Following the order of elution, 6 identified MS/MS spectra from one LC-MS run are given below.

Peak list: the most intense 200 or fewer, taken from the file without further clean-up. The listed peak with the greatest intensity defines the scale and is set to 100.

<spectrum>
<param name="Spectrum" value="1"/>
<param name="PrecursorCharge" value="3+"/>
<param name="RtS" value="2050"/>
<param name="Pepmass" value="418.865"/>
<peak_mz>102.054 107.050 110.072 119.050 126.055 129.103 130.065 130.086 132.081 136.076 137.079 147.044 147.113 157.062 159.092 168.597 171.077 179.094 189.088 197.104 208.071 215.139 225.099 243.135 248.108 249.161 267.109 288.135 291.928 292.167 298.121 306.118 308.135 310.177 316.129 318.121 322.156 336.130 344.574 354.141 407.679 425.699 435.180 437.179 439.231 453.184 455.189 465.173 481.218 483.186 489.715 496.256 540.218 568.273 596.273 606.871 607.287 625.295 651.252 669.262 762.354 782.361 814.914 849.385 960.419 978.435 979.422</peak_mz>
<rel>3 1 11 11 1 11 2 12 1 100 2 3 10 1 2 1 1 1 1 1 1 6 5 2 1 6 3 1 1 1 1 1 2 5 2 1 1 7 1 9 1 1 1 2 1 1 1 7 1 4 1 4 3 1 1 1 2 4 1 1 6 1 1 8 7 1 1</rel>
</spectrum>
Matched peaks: Imm-Y 136.076, y1-NH3 130.086, y1-H2O 129.103, Imm-H 110.072, y1 147.113, internal-ESH 354.141, y6 849.385, y7-H2O 960.419, internal-ESH-H2O 336.130, y5 762.354, a2 249.161, internal-LE-CO 215.139, y2 310.177, internal-SH 225.099, internal-ESHE 483.186, y4 625.295, y3 496.256, internal-HE 267.109, Imm-E 102.054, internal-SHEW 540.218, y4-H2O 607.287, internal-LE 243.135, Imm-W 159.092, Imm-Y M+1 137.079, internal-EW 316.129, y7 978.435, internal-SH-CO 197.104, internal-EW-CO 288.135, internal-EW-H2O 298.121, y2-H2O 292.167, y7++ 489.715
Proposed sequence: YLESHEWYK
Certainty: secure
Could also be: none
Backbone bonds with an ion: 7 of 8

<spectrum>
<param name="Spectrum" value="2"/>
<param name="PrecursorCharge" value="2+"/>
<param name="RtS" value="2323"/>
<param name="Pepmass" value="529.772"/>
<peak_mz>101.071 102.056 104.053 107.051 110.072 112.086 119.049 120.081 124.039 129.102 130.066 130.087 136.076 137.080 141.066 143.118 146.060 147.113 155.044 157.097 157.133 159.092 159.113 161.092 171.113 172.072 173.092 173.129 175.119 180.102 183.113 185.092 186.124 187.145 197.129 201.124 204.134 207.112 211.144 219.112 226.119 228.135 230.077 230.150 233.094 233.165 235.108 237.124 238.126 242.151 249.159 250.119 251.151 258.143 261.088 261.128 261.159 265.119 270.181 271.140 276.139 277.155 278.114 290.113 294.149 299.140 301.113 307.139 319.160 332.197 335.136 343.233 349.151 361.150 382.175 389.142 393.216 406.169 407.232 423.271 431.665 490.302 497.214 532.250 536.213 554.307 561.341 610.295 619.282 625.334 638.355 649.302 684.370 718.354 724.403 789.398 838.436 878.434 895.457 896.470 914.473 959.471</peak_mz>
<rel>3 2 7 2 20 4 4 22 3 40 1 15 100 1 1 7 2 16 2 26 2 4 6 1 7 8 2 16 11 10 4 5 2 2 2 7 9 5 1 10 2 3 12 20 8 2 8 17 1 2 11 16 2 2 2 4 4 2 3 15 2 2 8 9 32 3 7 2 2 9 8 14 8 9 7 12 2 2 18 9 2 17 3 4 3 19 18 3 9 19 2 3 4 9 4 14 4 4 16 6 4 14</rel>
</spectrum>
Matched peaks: Imm-Y 136.076, a2 129.102, y2 294.149, b2 157.097, Imm-F 120.081, y2-CH4SO 230.150, y4 554.307, y5 625.334, y5-CH4SO 561.341, y3 407.232, y4-CH4SO 490.302, y1 147.113, b3 271.140, y1-NH3 130.087, y8 959.471, y3-CH4SO 343.233, internal-AFL 332.197, internal-GNY 335.136, internal-NYA 349.151, Imm-M 104.053, internal-YAF 382.175, y6-CH4SO 724.403, y2-H2O 276.139, internal-GNYA 406.169, Imm-Y M+1 137.080
Proposed sequence: VGNYAFLM(ox)K
Certainty: secure
Could also be: none
Backbone bonds with an ion: 8 of 8

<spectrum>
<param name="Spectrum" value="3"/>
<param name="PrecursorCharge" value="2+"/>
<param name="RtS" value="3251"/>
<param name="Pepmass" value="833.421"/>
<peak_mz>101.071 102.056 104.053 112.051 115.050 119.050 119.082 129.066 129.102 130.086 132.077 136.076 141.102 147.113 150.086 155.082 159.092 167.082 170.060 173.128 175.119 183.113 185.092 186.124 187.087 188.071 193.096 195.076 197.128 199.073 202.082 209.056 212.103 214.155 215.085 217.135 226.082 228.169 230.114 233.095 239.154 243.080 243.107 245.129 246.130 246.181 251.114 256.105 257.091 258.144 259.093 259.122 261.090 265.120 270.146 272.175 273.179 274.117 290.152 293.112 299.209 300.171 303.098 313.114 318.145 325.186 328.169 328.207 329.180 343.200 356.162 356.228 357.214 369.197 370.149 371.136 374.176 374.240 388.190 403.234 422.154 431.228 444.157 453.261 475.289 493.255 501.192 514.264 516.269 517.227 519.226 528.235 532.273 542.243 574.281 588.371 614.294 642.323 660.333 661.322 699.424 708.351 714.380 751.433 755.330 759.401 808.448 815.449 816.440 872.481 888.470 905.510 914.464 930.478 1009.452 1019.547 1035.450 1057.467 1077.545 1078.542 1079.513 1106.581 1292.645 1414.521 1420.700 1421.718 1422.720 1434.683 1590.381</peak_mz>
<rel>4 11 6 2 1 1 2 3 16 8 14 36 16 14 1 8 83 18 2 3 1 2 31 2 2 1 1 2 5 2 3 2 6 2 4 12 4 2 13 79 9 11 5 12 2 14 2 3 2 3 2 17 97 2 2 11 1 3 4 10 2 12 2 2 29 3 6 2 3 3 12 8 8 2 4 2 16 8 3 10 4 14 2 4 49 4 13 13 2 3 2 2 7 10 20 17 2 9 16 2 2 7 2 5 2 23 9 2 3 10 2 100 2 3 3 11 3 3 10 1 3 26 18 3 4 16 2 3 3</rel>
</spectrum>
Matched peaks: y8 905.510, b2 261.090, Imm-W 159.092, a2 233.095, y4 475.289, Imm-Y 136.076, internal-PGY 318.145, y10 1106.581, y11 1292.645, y5 588.371, b3 374.176, y1-H2O 129.102, internal-PGYITQ 660.333, internal-PGYI 431.228, y2 246.181, y1 147.113, internal-TQ 230.114, internal-MI 245.129, b3-H2O 356.162, internal-IW 300.171, internal-IW-CO 272.175, b2-H2O 243.080, y9 1019.547, a1 102.056, b4-H2O 542.243, y7 808.448, y3-NH3 357.214, y3-H2O 356.228, y1-NH3 130.086, internal-PG 155.082, y3 374.240, internal-PGYIT 532.273, internal-NP 212.103, Imm-M 104.053, y6 751.433, Imm-Q 101.071, y8++ 453.261, internal-WS 274.117, internal-ITQ-H2O 325.186, internal-ITQ 343.200, internal-TQV 329.180, internal-SN 202.082, y2-H2O 228.169, y8-NH3 888.470, internal-MI M+1 246.130, internal-IW-CO M+1 273.179
Proposed sequence: EMIWSNPGYITQVK
Certainty: secure
Could also be: none
Backbone bonds with an ion: 12 of 13

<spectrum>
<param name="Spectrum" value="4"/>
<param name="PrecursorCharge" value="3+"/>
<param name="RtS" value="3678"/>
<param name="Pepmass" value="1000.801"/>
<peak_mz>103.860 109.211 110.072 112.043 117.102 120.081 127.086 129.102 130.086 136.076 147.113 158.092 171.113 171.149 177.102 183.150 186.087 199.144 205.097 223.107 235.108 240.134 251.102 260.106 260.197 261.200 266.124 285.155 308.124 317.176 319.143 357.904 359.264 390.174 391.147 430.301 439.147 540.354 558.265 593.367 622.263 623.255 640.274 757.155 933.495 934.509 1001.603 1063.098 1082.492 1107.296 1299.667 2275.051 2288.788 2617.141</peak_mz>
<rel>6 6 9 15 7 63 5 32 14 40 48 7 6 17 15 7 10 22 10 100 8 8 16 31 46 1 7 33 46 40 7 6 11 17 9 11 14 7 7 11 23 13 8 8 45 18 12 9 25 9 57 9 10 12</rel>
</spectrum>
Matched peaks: a2 223.107, Imm-F 120.081, y1 147.113, b3 308.124, y2 260.197, y8 933.495, Imm-Y 136.076, internal-NAV 285.155, y1-H2O 129.102, b6-H2O 622.263, internal-VV 199.144, internal-GFNA 390.174, internal-VV-CO 171.149, b2 251.102, internal-GF-CO 177.102, y1-NH3 130.086, y4 430.301, y5 593.367, y3 359.264, internal-GF 205.097, internal-NA 186.087, Imm-H 110.072, b6 640.274, internal-YA 235.108, internal-HQ 266.124, internal-NA-CO 158.092, internal-AV 171.113, y2 M+1 261.200
Proposed sequence: SYGFNAVVWSSLDDTC(cam)HQPNEYAVIK
Certainty: probable
Could also be: none
Backbone bonds with an ion: 9 of 25

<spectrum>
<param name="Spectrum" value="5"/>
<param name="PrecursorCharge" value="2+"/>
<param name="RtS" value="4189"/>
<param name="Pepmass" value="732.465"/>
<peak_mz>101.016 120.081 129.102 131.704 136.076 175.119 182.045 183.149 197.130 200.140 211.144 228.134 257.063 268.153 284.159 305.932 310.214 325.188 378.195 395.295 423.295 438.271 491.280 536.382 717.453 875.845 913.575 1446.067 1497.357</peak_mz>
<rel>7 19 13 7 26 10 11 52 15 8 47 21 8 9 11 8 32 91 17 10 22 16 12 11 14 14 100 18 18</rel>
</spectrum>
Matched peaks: y9 913.575, internal-PLN 325.188, a2 183.149, b2 211.144, internal-LPV 310.214, internal-LPVL 423.295, y4 378.195, b4 438.271, y7 717.453, y1-H2O 129.102, y5 491.280, internal-PVLLI 536.382
Proposed sequence: IPLNLPVLLISGSK
Certainty: probable
Could also be: none
Backbone bonds with an ion: 6 of 13

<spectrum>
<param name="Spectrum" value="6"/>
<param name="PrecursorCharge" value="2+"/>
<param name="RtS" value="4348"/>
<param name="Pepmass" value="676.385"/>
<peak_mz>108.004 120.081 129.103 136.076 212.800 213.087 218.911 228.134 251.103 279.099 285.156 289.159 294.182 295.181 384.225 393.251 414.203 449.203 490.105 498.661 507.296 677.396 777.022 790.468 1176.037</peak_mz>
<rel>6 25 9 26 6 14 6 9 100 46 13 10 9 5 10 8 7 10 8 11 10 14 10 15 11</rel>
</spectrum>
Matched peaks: a2 251.103, b2 279.099, Imm-Y 136.076, Imm-F 120.081, internal-GLN 285.156, b4 449.203, y4 507.296, internal-GLNV 384.225, internal-LN 228.134, y1-H2O 129.103, y2 294.182, y3 393.251
Proposed sequence: DYIGIIGLNVFK
Certainty: secure
Could also be: none
Backbone bonds with an ion: 5 of 11

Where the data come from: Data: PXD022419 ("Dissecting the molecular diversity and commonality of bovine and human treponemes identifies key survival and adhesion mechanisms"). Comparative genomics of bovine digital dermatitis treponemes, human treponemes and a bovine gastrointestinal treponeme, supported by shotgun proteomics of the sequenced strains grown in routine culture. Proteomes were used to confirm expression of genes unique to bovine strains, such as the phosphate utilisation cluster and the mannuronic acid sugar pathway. Conditions of this sample: organism: Treponema pedis; material: cell pellet. Digestion of the proteins employed trypsin. Spectra from Q Exactive.